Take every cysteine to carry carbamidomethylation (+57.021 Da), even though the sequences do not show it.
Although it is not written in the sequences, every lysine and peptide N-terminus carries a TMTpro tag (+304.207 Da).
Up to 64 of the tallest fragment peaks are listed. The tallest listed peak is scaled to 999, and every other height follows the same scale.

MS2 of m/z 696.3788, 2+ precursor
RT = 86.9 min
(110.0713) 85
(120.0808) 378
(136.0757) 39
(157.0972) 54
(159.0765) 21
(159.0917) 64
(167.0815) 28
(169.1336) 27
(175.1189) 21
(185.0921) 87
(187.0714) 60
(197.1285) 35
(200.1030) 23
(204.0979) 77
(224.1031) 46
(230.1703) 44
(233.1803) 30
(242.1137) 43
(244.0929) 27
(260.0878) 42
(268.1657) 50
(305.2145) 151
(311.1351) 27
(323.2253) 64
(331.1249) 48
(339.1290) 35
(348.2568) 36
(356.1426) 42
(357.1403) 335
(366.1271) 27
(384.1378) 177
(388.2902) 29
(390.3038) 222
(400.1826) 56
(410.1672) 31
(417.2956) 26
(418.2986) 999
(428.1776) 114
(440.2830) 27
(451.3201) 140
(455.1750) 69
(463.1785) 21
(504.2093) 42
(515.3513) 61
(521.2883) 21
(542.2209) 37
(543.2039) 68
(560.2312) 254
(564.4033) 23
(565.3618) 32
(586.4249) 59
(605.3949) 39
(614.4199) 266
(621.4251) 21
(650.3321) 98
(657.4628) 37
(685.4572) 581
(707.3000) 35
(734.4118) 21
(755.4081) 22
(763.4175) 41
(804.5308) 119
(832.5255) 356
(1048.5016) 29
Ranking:
* IPVAFPSGDAN | 99%
Modifications: only the fixed ones; Theoretical neutral mass: 1390.7417 Da; Precursor error: +1.0 ppm; Matched intensity: 76%; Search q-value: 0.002; Measured neutral mass: 1390.743 Da; Order taken from the database: S7-D9, A10-N11
Ions assigned:
mz,ion
120.08,immonium F
157.10,int(PS-CO)
167.08,int(PS-H2O)
169.13,int(PV-CO)
185.09,int(PS)
187.07,y2-NH3
197.13,int(PV)
204.10,y2
224.10,int(PSG-H2O)
242.11,int(PSG)
244.09,int(GDA)
260.09,int(SGD)
268.17,int(PVA)
305.21,intact tag
331.12,int(SGDA)
357.14,int(PSGD)
390.30,a1
418.30,b1
428.18,int(PSGDA)
463.18,y5
515.35,b2
542.22,y6-H2O
543.20,y6-NH3
560.23,y6
586.42,a3
614.42,b3
657.46,a4
685.46,b4
707.30,y7
804.53,a5
832.53,b5

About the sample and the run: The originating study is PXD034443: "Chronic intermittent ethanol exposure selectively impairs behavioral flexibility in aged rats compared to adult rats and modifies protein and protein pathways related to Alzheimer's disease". Sampled organism(s): Rattus norvegicus. The sample: material: hippocampus; time: aged (70 weeks old at start); tmt mix: ethanol gavage and water gavage rats; fraction: 7. Protein digestion was performed with trypsin. Instrument | Q Exactive HF.